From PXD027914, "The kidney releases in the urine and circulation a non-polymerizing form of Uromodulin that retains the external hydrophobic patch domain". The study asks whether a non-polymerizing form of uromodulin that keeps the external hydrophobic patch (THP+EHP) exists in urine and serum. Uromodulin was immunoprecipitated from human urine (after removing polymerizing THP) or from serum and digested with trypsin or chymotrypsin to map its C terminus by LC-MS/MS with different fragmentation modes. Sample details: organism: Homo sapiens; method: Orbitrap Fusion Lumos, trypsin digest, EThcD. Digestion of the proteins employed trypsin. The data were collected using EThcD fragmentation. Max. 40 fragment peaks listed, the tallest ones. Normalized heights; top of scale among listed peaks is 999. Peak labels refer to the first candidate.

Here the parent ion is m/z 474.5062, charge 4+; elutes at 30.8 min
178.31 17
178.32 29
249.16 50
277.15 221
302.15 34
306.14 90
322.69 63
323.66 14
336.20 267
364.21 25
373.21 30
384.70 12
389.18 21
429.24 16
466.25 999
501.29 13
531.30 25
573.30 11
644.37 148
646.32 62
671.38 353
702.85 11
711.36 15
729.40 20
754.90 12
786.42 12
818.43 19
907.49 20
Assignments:
* 754.90 = z13++
Interpretation: IAEGNPQHKPGLYIETK
Match confidence: low
Lower-ranked matches: none
Precursor neutral mass: 1893.996 Da